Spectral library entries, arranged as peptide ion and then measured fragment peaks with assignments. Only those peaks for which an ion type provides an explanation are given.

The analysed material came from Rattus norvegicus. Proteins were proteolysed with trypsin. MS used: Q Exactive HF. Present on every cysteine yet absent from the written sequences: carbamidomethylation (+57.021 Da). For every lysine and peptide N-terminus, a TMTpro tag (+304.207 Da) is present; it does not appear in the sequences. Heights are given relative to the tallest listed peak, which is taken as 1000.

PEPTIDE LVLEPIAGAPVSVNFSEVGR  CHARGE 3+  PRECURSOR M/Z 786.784
- 759.494 <1000> [b(4)]
- 1190.617 <747> [y(11)]
- 994.495 <266> [y(9)]
- 630.451 <231> [b(3)]
- 517.367 <212> [b(2)]
- 1318.676 <168> [y(13)]
- 183.149 <134> [int(PI-CO)]
- 808.395 <120> [y(7)]
- 418.299 <117> [b(1)]
- 856.547 <110> [b(5)]
- 1389.713 <109> [y(14)]
- 169.134 <93> [int(PV-CO)]
- 969.631 <75> [b(6)]
- 1093.564 <74> [y(10)]
- 907.462 <73> [y(8)]
- 282.182 <56> [int(PIA)]
- 1168.727 <52> [b(9)]
- 211.144 <51> [int(PI)]
- 339.203 <47> [int(PIAG)]
- 547.283 <45> [y(5)]
- 694.352 <42> [y(6)]
- 197.129 <41> [int(PV)]
- 1097.690 <41> [b(8)]
- 1040.668 <40> [b(7)]
- 731.498 <38> [a(4)]
- 284.161 <33> [int(PVS)]
- 1173.594 <32> [y(11)-NH3]
- 741.484 <31> [b(4)-H2O]
- 1261.657 <31> [y(12)]
- 120.081 <31> [Imm-F]
- 331.209 <28> [y(3)]
- 1172.602 <26> [y(11)-H2O]
- 390.304 <25> [a(1)]
Conf.: secure

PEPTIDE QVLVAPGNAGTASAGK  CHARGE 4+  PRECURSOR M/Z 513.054
- 532.342 <1000> [b(2)]
- 645.426 <852> [b(3)]
- 508.342 <767> [y(2)]
- 451.320 <537> [y(1)]
- 433.273 <457> [b(1)]
- 579.379 <239> [y(3)]
- 666.411 <224> [y(4)]
- 744.494 <204> [b(4)]
- 269.125 <175> [int(PGN)]
- 305.215 <159> [tag ion]
- 340.162 <125> [int(APGN)]
- 815.531 <120> [b(5)]
Conf.: secure

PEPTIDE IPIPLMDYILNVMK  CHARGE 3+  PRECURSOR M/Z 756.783
- 628.436 <1000> [b(3)]
- 457.211 <515> [int(PLMD)]
- 582.360 <489> [y(2)]
- 1084.640 <389> [b(7)]
- 418.299 <330> [b(1)]
- 136.076 <251> [Imm-Y]
- 838.572 <241> [b(5)]
- 451.320 <209> [y(1)]
- 795.472 <187> [y(4)]
- 725.488 <155> [b(4)]
- 908.556 <124> [y(5)]
- 681.429 <113> [y(3)]
- 1247.704 <111> [b(8)]
- 211.144 <65> [int(PI)]
- 667.348 <62> [int(PIPLMD)]
- 969.613 <60> [b(6)]
- 600.441 <60> [a(3)]
- 778.445 <54> [y(4)-NH3]
- 183.149 <52> [int(PI-CO)]
- 515.351 <48> [b(2)]
- 891.528 <47> [y(5)-NH3]
- 620.275 <46> [int(PLMDY)]
- 305.214 <43> [tag ion]
- 228.134 <38> [int(LN)]
- 390.304 <36> [a(1)]
- 1686.981 <22> [b(12)]
- 410.138 <21> [int(MDY)]
- 342.185 <21> [int(PLM)]
- 1360.788 <20> [b(9)]
- 1021.641 <17> [y(6)]
Conf.: secure

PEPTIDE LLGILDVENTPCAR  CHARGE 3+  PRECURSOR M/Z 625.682
- 588.404 <1000> [b(3)]
- 701.489 <799> [b(4)]
- 929.599 <541> [b(6)]
- 847.373 <459> [y(7)]
- 503.240 <446> [y(4)]
- 718.330 <429> [y(6)]
- 1061.468 <247> [y(9)]
- 418.299 <226> [b(1)]
- 531.383 <197> [b(2)]
- 946.441 <162> [y(8)]
- 673.494 <150> [a(4)]
- 229.118 <125> [int(LD)]
- 604.287 <122> [y(5)]
- 486.213 <121> [y(4)-NH3]
- 814.573 <120> [b(5)]
- 830.349 <116> [y(7)-NH3]
- 187.108 <106> [int(DV-CO)]
- 701.304 <104> [y(6)-NH3]
- 175.119 <88> [y(1)]
- 829.362 <79> [y(7)-H2O]
- 1044.446 <75> [y(9)-NH3]
- 390.304 <66> [a(1)]
- 700.320 <62> [y(6)-H2O]
- 258.091 <52> [int(PC)]
- 1174.553 <49> [y(10)]
- 406.187 <43> [y(3)]
- 201.123 <42> [int(LD-CO)]
- 305.215 <40> [tag ion]
- 1043.458 <33> [y(9)-H2O]
- 216.098 <30> [int(NT)]
- 215.103 <29> [int(DV)]
- 246.156 <29> [y(2)]
- 1028.669 <27> [b(7)]
Conf.: secure